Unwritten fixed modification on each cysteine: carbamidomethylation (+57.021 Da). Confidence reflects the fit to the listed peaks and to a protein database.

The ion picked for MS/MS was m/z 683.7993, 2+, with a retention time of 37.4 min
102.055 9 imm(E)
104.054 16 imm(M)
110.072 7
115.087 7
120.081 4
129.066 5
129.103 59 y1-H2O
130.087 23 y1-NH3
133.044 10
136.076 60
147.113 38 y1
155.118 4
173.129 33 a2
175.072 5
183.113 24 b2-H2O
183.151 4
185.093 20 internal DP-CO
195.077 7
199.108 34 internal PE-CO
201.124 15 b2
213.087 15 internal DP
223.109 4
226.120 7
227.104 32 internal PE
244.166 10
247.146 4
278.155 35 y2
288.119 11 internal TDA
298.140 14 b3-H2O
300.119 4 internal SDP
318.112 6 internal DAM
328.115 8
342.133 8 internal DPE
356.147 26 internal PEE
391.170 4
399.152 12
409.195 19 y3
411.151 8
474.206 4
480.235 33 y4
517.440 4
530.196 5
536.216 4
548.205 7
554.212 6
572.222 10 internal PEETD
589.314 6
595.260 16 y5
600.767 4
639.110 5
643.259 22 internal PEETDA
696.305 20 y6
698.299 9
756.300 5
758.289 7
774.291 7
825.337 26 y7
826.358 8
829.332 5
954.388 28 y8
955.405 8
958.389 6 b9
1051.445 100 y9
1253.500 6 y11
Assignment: LSDPEETDAMMK (99%)
Mods: none
Calculated monoisotopic mass: 1365.5792 Da
Precursor mass error: +3.5 ppm
Share of listed intensity explained: 73%
Bond coverage: 11 of 11
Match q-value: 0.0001
Measured neutral mass: 1365.584 Da
Order not shown by the fragments: none

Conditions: The sample: organism: Treponema sp. T19; material: cell pellet. Digestion was done with trypsin. Acquisition was done on Q Exactive.